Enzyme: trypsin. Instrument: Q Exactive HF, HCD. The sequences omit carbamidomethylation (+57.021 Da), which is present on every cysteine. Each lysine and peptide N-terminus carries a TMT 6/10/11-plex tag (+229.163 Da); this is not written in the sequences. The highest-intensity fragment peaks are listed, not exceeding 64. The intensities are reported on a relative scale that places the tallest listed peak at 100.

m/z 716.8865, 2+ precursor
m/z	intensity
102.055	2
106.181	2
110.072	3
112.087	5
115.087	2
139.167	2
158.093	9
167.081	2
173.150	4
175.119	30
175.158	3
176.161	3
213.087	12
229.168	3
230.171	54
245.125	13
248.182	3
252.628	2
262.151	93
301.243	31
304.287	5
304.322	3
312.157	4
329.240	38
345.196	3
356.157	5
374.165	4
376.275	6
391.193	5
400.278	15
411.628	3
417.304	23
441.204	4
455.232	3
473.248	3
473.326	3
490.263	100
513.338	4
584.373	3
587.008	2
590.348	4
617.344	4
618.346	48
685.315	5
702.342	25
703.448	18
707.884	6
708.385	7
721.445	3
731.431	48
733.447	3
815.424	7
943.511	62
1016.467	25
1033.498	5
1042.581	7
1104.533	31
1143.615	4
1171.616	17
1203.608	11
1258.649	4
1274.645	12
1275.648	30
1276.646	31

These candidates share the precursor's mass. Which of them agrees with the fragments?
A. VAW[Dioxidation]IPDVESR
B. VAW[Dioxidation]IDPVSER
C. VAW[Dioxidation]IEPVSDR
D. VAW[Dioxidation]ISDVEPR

A
Matched b and y ions per candidate: 16 for A, 14 for B, 11 for C and 10 for D.

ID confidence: fairly confident, 90%
Matched peaks: imm E at 102.055 | imm R-NH3 at 112.087 | y1-NH3 at 158.093 | y1 at 175.119 | internal PD at 213.087 | cleaved tag at 230.171 | y2-NH3 at 245.125 | y2 at 262.151 | a1 at 301.243 | internal PDV at 312.157 | b1 at 329.240 | y3-NH3 at 374.165 | y3 at 391.193 | b2 at 400.278 | y4 at 490.263 | a3 at 590.348 | b3 at 618.346 | y6-NH3 at 685.315 | y6 at 702.342 | prec-H2O^2+ at 707.884 | prec-H2O^2+ 13C at 708.385 | b4 at 731.431 | y7 at 815.424 | b6 at 943.511 | y8-NH3 at 1016.467 | y8 at 1033.498 | b7 at 1042.581 | y9 at 1104.533 | b8 at 1171.616 | b9 at 1258.649